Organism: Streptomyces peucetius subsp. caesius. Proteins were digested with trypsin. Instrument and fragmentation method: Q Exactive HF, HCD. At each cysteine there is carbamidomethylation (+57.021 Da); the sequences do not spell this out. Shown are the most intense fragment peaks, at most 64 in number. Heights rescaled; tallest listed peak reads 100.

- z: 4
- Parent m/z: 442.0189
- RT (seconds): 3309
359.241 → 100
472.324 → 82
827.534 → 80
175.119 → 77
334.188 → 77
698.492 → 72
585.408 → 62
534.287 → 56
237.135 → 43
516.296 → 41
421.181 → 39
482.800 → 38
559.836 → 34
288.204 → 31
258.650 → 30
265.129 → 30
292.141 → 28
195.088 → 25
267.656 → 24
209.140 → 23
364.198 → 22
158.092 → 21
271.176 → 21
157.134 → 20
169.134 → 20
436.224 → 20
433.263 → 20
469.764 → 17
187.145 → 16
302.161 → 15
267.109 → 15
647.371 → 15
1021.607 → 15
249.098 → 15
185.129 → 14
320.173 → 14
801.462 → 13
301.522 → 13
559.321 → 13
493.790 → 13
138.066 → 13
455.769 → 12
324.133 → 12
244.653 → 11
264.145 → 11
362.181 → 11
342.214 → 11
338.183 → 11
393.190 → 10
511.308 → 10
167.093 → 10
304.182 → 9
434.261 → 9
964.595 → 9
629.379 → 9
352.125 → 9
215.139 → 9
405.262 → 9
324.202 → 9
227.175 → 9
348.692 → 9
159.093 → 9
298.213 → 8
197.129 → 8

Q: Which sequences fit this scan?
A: PVHVTLPGHELLLALR (very high)

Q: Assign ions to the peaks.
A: 359.241 y3, 472.324 y4, 827.534 y7, 175.119 y1, 334.188 b3, 698.492 y6, 585.408 y5, 534.287 b10++, 237.135 int(VH), 516.296 b5-H2O, 421.181 int(PGHE), 482.800 y8++, 559.836 y10++, 288.204 y2, 258.650 b5-H2O++, 292.141 int(PGH), 195.088 int(GH), 267.656 b5++, 209.140 int(VH-CO), 158.092 y1-NH3, 271.176 y2-NH3, 157.134 int(LA-CO), 169.134 a2, 433.263 b4, 469.764 b9++, 187.145 int(TL-CO), 267.109 int(HE), 647.371 b12++, 1021.607 y9, 249.098 int(HE-H2O), 185.129 int(LA), 320.173 int(HVT-H2O), 801.462 b8, 324.133 int(GHE), 342.214 y3-NH3, 338.183 int(HVT), 511.308 y9++, 167.093 int(GH-CO), 964.595 y8, 629.379 b6-H2O, 215.139 int(TL), 405.262 y7-H2O++, 324.202 b6++, 227.175 int(LL), 298.213 int(LLA), 197.129 b2

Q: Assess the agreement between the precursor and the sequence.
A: The error is +3.1 ppm relative to the theoretical m/z of 442.0175.